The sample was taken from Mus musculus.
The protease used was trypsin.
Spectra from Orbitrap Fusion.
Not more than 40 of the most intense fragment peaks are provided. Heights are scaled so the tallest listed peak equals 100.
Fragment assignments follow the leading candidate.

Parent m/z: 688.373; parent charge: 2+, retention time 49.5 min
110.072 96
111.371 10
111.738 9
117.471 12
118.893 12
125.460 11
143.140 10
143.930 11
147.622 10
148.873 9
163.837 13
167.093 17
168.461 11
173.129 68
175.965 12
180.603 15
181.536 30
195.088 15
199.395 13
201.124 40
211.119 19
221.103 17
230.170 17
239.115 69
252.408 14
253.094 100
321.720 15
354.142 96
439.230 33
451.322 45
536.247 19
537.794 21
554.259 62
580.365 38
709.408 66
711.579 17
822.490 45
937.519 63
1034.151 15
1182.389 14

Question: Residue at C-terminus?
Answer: Residue: lysine (K).

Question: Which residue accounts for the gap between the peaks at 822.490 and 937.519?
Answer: That is a gap of 115.029, so it matches aspartate (D) (residue mass 115.027).

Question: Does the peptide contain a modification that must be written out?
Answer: Yes. To report: a TMTpro tag on K9.

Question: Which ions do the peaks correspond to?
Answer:
  253.094 internal HD
  110.072 immonium H
  354.142 internal THD
  239.115 internal TH
  173.129 a2
  709.408 y3
  937.519 y5
  554.259 b5
  451.322 y1
  822.490 y4
  201.124 b2
  580.365 y2
  439.230 b4
  537.794 y6^2
  211.119 internal TH-28
  536.247 b5-18
  221.103 internal TH-18

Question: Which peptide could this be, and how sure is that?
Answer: SITHDIEEK[+304.2071], secure

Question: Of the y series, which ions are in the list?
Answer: y1, y2, y3, y4, y5 and y6.

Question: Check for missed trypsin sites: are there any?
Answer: No site was missed.

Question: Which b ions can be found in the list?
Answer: b2, b4 and b5.